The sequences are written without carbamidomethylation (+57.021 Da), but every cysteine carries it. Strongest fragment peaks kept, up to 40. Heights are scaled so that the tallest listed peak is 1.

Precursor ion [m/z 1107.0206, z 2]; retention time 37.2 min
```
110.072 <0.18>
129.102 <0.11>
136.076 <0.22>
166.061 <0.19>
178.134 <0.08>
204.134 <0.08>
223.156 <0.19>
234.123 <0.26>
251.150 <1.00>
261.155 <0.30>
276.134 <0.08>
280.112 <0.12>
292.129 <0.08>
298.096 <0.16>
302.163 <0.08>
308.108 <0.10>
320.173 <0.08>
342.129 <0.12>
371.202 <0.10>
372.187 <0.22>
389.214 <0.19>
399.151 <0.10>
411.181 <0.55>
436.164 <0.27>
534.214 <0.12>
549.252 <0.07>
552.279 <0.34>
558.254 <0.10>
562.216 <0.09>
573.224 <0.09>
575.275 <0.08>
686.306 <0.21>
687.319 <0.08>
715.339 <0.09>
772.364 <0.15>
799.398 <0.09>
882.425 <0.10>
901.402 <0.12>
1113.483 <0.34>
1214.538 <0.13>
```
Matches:
* LHCFQLTVTPDEGYYQGGK	99%
Calculated mass: 2212.0259 Da
Backbone bonds with an ion: 14 of 18
Peak annotations: 110.072: H immonium, 129.102: y1-18, 136.076: Y immonium, 204.134: y2, 223.156: a2, 251.150: b2, 261.155: y3, 276.134: internal FQ, 280.112: internal CF-28, 292.129: internal YQ, 298.096: internal HC, 308.108: internal CF, 342.129: internal PDE, 371.202: y4-18, 372.187: y4-17, 389.214: y4, 399.151: internal PDEG, 411.181: b3, 436.164: internal CFQ, 549.252: internal CFQL, 552.279: y5, 558.254: b4, 562.216: internal PDEGY, 573.224: internal HCFQ, 686.306: b5, 715.339: y6, 772.364: y7, 799.398: b6, 882.425: b7-18, 901.402: y8, 1113.483: y10, 1214.538: y11

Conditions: Conditions of this sample: run type: standard. Precursors were fragmented using HCD. No biological sample was used; the peptides were synthesised.